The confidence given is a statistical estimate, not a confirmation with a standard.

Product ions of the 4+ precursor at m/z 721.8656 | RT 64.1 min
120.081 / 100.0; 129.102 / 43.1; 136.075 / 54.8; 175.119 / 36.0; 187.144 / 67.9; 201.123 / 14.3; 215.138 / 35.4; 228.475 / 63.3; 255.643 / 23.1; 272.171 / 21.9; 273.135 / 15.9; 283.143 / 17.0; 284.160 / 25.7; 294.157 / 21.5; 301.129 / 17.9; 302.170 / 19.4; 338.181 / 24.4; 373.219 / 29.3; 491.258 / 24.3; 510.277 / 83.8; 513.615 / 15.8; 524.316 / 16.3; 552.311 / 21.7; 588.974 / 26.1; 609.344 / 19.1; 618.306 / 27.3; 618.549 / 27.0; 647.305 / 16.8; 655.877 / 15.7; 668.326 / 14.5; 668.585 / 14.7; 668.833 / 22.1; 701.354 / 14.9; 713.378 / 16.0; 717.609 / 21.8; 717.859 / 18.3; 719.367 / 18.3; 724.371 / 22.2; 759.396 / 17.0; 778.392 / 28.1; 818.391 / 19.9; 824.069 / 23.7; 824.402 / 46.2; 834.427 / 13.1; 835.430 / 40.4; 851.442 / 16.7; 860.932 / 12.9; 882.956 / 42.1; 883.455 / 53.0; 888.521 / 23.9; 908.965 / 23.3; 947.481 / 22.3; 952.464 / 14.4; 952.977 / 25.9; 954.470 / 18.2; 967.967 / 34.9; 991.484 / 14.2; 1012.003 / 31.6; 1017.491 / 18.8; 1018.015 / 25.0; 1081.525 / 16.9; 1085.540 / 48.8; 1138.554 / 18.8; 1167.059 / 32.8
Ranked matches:
1. TLSLHYFEEPELRDGFVQNVHTPR	99%
Modifications: none; Calculated mass: 2883.4304 Da; Backbone bonds with an ion: 19 of 23; Source protein: Cleavage and polyadenylation specificity factor subunit 1 (CPSF1, Q10570); Taxon: Homo sapiens; Precursor neutral mass: 2883.433 Da
Marked peaks: 120.08 = immonium F, 136.08 = immonium Y, 175.12 = y1, 187.14 = a2, 201.12 = int LS, 215.14 = b2, 255.64 = y4++, 272.17 = y2, 273.14 = int HY-CO, 284.16 = b3-H2O, 301.13 = int HY, 302.17 = b3, 338.18 = int SLH, 373.22 = y3, 510.28 = y4, 513.62 = y13+++, 524.32 = a5, 552.31 = b5, 588.97 = y15+++, 609.34 = y5, 668.33 = y22++++, 713.38 = y12++, 717.61 = parent-NH3++++, 717.86 = parent-NH3++++ isotope, 778.39 = y19+++, 824.07 = y20+++, 824.40 = y20+++ isotope, 834.43 = y14++, 851.44 = y7, 882.96 = y15++, 883.46 = y15++ isotope, 947.48 = y16++, 967.97 = b16++, 991.48 = b8, 1012.00 = y17++, 1017.49 = b17++, 1081.53 = b18++, 1085.54 = y18++, 1138.55 = b19++, 1167.06 = y19++

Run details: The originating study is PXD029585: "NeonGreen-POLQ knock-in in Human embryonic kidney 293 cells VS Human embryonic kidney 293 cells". Sample origin: Homo sapiens. Sample details: strain: HEK-293T; material: nuclear extract; extract: mNeonGreen-Trap immunoprecipitation. The digestion used trypsin. Note that the data were acquired on Orbitrap Exploris 480 with HCD fragmentation.